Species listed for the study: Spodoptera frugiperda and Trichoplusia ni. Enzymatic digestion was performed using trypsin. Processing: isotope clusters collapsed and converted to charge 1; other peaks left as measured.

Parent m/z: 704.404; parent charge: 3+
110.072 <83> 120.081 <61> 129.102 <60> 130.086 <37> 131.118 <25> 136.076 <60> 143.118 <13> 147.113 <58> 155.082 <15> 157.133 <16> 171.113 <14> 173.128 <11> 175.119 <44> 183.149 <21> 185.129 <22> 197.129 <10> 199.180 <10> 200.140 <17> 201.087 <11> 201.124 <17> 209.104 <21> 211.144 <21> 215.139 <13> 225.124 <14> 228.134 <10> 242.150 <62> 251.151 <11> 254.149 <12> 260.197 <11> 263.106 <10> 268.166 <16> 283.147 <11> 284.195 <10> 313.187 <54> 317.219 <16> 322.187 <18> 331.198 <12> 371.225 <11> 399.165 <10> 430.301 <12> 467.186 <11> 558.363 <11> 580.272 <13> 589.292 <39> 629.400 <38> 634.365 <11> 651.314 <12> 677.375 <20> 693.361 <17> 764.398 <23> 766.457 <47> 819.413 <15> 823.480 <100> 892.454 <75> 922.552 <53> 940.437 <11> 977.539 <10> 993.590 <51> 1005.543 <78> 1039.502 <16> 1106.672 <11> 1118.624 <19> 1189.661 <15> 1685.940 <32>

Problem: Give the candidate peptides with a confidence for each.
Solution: LQALHAEELLAVGHAQLGLK
Conf.: high
Competing matches: none

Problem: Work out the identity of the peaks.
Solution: {"y1": 147.113, "y2": 260.197, "y3": 317.219, "y4": 430.301, "y5": 558.363, "y6": 629.400, "y7": 766.457, "y8": 823.480, "y9": 922.552, "y10": 993.590, "y11": 1106.672, "y16": 1685.940, "b2": 242.150, "b3": 313.187, "b6": 634.365, "b8": 892.454, "b9": 1005.543, "b10": 1118.624, "b11": 1189.661, "y1-H2O": 129.102, "y1-NH3": 130.086, "b2-NH3": 225.124, "a9": 977.539, "internal AV-CO": 143.118, "internal AL-CO": 157.133, "internal AV": 171.113, "internal AL": 185.129, "internal AE": 201.087, "internal HA": 209.104, "internal AVG": 228.134, "internal LH": 251.151, "internal LAV": 284.195, "internal ALH": 322.187, "internal HAEE": 467.186, "Imm-H": 110.072}

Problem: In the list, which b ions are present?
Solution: b2, b3, b6, b8, b9, b10 and b11.

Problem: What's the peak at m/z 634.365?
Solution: The ion b6 gives the peak at m/z 634.365; it corresponds to the first 6 residues (LQALHA), charge 1+.

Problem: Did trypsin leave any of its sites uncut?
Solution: It has none.